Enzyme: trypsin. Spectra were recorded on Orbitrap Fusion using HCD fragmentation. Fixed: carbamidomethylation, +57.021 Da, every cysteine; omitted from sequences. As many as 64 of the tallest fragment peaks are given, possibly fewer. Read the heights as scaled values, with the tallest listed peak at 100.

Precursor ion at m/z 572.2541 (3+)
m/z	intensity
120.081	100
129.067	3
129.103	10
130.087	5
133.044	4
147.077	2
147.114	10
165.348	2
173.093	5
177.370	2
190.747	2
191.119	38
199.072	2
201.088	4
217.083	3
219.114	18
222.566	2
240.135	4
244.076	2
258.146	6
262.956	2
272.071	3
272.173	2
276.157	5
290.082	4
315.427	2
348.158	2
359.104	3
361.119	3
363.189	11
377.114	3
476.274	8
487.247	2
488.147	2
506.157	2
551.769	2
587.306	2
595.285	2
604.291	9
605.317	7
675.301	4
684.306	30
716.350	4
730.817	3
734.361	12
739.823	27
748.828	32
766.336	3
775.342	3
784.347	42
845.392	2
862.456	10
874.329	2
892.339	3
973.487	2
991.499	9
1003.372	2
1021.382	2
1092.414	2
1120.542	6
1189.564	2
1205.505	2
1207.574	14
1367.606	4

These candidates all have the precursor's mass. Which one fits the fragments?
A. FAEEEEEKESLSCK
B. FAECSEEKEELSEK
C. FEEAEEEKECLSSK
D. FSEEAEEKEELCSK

FAECSEEKEELSEK, choice B. A count of matched b and y ions gives 7 for A, 17 for B, 2 for C and 2 for D.

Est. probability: 0.99
Peak identities: 147.114 y(1), 276.157 y(2), 363.189 y(3), 476.274 y(4), 605.317 y(5), 734.361 y(6), 862.456 y(7), 991.499 y(8), 1120.542 y(9), 1207.574 y(10), 604.291 y(10)++, 1367.606 y(11), 684.306 y(11)++, 748.828 y(12)++, 784.347 y(13)++, 219.114 b(2), 348.158 b(3), 129.103 y(1)-H2O, 130.087 y(1)-NH3, 258.146 y(2)-H2O, 173.093 y(3)-H2O++, 587.306 y(5)-H2O, 716.350 y(6)-H2O, 973.487 y(8)-H2O, 487.247 y(8)-H2O++, 551.769 y(9)-H2O++, 1189.564 y(10)-H2O, 595.285 y(10)-H2O++, 675.301 y(11)-H2O++, 739.823 y(12)-H2O++, 775.342 y(13)-H2O++, 191.119 a(2), 199.072 int SE-H2O, 201.088 int AE, 217.083 int SE, 272.071 int EC-H2O, 290.082 int EC, 359.104 int ECS-H2O, 361.119 int AEC, 377.114 int ECS, 506.157 int ECSE, 120.081 imm F, 133.044 imm C(cam)